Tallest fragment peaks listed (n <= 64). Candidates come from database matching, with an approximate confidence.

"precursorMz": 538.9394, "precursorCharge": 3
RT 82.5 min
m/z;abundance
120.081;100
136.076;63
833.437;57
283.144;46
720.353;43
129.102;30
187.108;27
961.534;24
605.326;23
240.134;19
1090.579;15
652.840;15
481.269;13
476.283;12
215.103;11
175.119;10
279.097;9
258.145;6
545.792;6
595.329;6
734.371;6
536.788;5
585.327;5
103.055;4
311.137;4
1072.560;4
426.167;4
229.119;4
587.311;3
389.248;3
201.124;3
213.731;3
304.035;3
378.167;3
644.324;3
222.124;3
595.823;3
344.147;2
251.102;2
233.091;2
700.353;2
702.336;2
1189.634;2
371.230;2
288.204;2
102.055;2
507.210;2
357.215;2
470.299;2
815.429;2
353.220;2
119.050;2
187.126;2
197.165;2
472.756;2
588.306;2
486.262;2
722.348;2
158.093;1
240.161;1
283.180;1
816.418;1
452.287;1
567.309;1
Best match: FYDVEKLDESTLR [near certain, 99%]
Modified residues: none
Molecular formula: C72H111N17O25
Monoisotopic mass: 1613.7937 Da
Explained intensity: 89%
Backbone bonds with an ion: 12 of 12
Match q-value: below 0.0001
Fragment assignments: y1+ 175.119, y2+ 288.204, y3+ 389.248, y4+ 476.283, y5+ 605.326, y6+ 720.353, y7+ 833.437, y8+ 961.534, y8++ 481.269, y9+ 1090.579, y9++ 545.792, y10+ 1189.634, y10++ 595.329, y11++ 652.840, y12++ 734.371, b2+ 311.137, b3+ 426.167, y1-NH3+ 158.093, y5-H2O+ 587.311, y6-H2O+ 702.336, y7-H2O+ 815.429, y7-NH3+ 816.418, y8-NH3++ 472.756, y9-H2O+ 1072.560, y9-H2O++ 536.788, y11-NH3++ 644.324, a2+ 283.144, int(DV-CO) 187.108, int(VE-CO) 201.124, int(DV) 215.103, int(VE) 229.119, int(EK-H2O) 240.134, int(YD-CO) 251.102, int(EK) 258.145, int(YD) 279.097, int(DVE) 344.147, int(EKL-H2O) 353.220, int(VEK) 357.215, int(EKL) 371.230, int(YDV) 378.167, int(VEKL) 470.299, int(YDVE) 507.210, Imm-E 102.055, Imm-F 120.081, Imm-Y 136.076

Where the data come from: Biological source: Helicobacter cinaedi CCUG 18818 = ATCC BAA-847. Sample conditions: strain: ATCC BAA-847. The protease used was trypsin. Which instrument? Q Exactive HF.